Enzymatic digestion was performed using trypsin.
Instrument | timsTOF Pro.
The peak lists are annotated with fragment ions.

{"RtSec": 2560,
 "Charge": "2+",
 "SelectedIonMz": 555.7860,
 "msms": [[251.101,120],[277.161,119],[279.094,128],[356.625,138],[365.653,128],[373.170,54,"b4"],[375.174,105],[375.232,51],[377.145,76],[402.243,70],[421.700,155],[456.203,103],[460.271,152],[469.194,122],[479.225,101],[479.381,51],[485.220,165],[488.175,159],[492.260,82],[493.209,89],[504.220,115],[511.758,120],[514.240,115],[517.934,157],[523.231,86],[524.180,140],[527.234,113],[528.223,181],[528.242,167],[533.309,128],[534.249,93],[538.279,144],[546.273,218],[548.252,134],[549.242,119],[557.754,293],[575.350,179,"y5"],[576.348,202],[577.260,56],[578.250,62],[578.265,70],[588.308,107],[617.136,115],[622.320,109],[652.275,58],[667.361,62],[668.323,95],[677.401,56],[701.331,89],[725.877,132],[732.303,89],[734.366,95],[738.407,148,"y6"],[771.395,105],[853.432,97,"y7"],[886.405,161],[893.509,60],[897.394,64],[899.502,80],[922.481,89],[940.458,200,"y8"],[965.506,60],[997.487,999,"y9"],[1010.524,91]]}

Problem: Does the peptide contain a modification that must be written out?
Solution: Negative.

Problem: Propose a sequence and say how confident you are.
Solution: IGSDYTVDLK
ID confidence: secure, 99%

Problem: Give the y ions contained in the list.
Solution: y5, y6, y7, y8 and y9.

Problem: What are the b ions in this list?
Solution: b4.

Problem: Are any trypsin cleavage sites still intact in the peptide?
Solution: No missed sites.